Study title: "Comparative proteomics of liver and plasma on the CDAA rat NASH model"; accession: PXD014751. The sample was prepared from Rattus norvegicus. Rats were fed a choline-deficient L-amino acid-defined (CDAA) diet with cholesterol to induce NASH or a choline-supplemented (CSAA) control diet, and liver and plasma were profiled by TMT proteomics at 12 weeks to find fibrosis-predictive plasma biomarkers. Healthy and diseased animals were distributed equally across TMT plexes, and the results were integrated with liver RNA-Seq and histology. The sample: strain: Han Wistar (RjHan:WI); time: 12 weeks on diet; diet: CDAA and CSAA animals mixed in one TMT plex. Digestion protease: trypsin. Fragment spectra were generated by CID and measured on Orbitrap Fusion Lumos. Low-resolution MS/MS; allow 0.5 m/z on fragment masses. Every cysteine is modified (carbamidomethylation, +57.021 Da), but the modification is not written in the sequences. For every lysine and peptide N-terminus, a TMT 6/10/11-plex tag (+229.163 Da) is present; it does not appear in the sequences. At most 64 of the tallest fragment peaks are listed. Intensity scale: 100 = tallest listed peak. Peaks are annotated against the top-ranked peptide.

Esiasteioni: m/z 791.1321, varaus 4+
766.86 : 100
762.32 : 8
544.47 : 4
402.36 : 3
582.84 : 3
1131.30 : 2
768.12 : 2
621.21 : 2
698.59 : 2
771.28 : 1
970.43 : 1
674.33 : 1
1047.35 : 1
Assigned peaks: 402.36 is y5²⁺; 544.47 is y10³⁺; 582.84 is y11³⁺ +D; 771.28 is b5; 1131.30 is b16-H3PO4²⁺; 766.86 is precursor-H3PO4⁴⁺
Possible peptides:
1) EGEEPTVYS[Phospho]DDEEPKDEAARK: weak
2) EGEEPTVY[Phospho]SDDEEPKDEAARK: very weak
3) EGEEPT[Phospho]VYSDDEEPKDEAARK: very weak
Neutral mass: 3160.499 Da